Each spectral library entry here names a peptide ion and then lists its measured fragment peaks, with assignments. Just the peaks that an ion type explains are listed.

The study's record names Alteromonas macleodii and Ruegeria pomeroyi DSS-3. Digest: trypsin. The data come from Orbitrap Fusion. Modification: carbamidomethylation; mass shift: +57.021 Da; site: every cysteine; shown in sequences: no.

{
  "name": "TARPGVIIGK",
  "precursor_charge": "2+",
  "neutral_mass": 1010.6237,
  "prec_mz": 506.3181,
  "peakList": [[155.08, 552, "b2-H2O"], [186.12, 2547, "y2-H2O"], [187.11, 1292, "y2-NH3"], [204.13, 8072, "y2"], [312.17, 1463, "b3-NH3"], [317.22, 2698, "y3"], [329.19, 10000, "b3"], [554.34, 1519, "a6"], [582.33, 5497, "b6"], [667.42, 5025, "a7"], [695.42, 8864, "b7"], [780.51, 4214, "a8"], [808.50, 3522, "b8"], [865.52, 2056, "b9"]]
}
Match confidence: 0.99

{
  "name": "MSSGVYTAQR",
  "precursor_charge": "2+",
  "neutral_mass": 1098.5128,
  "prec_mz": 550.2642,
  "peakList": [[158.09, 401, "y1-NH3"], [175.12, 2642, "y1"], [191.08, 3259, "a2"], [200.10, 384, "internal AQ"], [201.07, 692, "b2-H2O"], [214.08, 629, "internal SSG-H2O"], [219.08, 1835, "b2"], [226.12, 1164, "internal SGV-H2O"], [232.09, 412, "internal SSG"], [244.13, 580, "internal SGV"], [265.12, 321, "internal YT"], [286.15, 589, "y2-NH3"], [288.10, 1104, "b3-H2O"], [331.16, 674, "internal SSGV"], [345.12, 573, "b4-H2O"], [357.19, 419, "y3-NH3"], [363.13, 422, "b4"], [374.21, 1399, "y3"], [432.22, 331, "y8-H2O++"], [475.26, 3237, "y4"], [620.31, 413, "y5-H2O"], [621.30, 500, "y5-NH3"], [638.33, 10000, "y5"], [737.39, 1371, "y6"], [794.42, 3562, "y7"], [881.45, 6211, "y8"], [950.47, 645, "y9-H2O"], [968.48, 4995, "y9"]]
}
Match confidence: 0.99

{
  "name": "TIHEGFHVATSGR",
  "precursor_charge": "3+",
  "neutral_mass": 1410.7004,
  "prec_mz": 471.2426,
  "peakList": [[158.09, 1584, "y1-NH3"], [171.11, 725, "internal VA"], [175.12, 3762, "y1"], [187.14, 8384, "a2"], [209.14, 473, "internal HV-CO"], [215.14, 1152, "b2"], [237.13, 834, "internal HV"], [239.11, 928, "internal HE-CO"], [249.10, 1810, "internal HE-H2O"], [251.15, 457, "internal IH"], [267.11, 3259, "internal HE"], [302.14, 851, "y3-NH3"], [319.17, 425, "y3"], [352.20, 991, "b3"], [364.20, 1108, "y7++"], [399.86, 2178, "y11+++"], [411.70, 1298, "b7++"], [420.22, 3159, "y4"], [473.25, 460, "y5-H2O"], [491.26, 10000, "y5"], [521.76, 804, "y10-H2O++"], [522.26, 1022, "y10-H2O++ iso1"], [538.26, 492, "b5"], [590.33, 4456, "y6"], [599.29, 2340, "y11++"], [685.33, 1434, "b6"], [727.38, 1637, "y7"], [931.47, 2380, "y9"], [1060.52, 1282, "y10"]]
}
Match confidence: 0.99

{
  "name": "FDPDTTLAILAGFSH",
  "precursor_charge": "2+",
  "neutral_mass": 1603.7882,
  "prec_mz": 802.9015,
  "peakList": [[156.08, 8311, "y1"], [157.13, 2484, "internal LA-CO"], [185.09, 3013, "internal DP-CO"], [185.13, 3062, "internal LA"], [187.14, 1091, "internal TL-CO"], [197.13, 882, "internal TL-H2O"], [213.09, 8779, "internal DP"], [215.14, 1166, "internal TL"], [225.10, 2998, "y2-H2O"], [235.11, 3123, "a2"], [243.11, 7515, "y2"], [263.10, 2399, "b2"], [296.12, 3494, "internal PDT-H2O"], [298.21, 1227, "internal LAI"], [314.13, 8003, "internal PDT"], [390.18, 2302, "y3"], [415.18, 3354, "internal PDTT"], [447.20, 6006, "y4"], [518.23, 7061, "y5"], [528.27, 1199, "internal PDTTL"], [599.31, 2786, "internal PDTTLA"], [613.31, 2786, "y6-H2O"], [631.32, 10000, "y6"], [744.40, 6309, "y7"], [815.44, 8604, "y8"], [928.52, 3076, "y9"], [1029.58, 2603, "y10"], [1130.62, 2954, "y11"], [1245.65, 2014, "y12"], [1342.70, 974, "y13"]]
}
Match confidence: 0.99